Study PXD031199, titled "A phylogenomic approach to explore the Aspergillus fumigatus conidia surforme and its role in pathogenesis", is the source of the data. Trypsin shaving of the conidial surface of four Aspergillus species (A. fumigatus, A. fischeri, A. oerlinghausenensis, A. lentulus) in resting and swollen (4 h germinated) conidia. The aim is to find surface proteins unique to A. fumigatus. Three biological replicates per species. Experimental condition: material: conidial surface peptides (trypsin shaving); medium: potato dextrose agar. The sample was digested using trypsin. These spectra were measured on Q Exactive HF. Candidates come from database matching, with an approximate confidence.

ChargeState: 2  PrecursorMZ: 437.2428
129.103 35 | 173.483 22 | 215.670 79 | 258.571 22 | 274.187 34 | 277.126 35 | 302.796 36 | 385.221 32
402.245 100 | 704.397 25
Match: KVDEAGVR
Conf.: doubtful, 30%
Neutral mass: 872.471 Da
Fragment ions: 274.187 [y2]; 385.221 [y4-NH3]; 402.245 [y4]